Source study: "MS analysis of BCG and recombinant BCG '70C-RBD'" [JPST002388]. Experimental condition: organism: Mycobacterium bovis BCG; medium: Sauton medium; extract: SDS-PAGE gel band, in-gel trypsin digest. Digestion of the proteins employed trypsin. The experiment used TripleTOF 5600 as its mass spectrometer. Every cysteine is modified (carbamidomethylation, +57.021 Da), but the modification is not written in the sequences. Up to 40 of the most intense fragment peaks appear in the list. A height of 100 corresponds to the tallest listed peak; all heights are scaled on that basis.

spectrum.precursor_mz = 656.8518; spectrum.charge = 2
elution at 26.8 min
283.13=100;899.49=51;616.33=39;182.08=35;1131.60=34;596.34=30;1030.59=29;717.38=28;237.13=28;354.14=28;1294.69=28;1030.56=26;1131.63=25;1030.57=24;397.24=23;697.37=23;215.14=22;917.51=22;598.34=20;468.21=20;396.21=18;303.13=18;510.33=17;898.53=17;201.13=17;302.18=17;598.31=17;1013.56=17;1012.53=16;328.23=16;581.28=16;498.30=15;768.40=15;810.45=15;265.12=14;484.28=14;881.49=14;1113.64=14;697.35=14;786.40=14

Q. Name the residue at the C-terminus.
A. Tyrosine, Y.

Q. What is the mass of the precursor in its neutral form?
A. Neutral mass: 1311.689 Da; formula: (m/z − 1.00728) × 2.

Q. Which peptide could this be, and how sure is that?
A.
- TNSSLLTSILTY (99%)

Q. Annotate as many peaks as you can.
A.
182.08,y1
215.14,internal LT
265.12,y2-H2O
283.13,y2
303.13,b3
396.21,y3
596.34,y5
616.33,b6
697.37,y6
717.38,b7
786.40,b8-H2O
810.45,y7
899.49,b9-H2O
917.51,b9
1013.56,b10-NH3
1030.57,b10
1113.64,b11-H2O
1131.63,b11

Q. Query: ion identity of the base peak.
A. The peak at m/z 283.13 is y2: the last 2 residues (TY), charge 1+.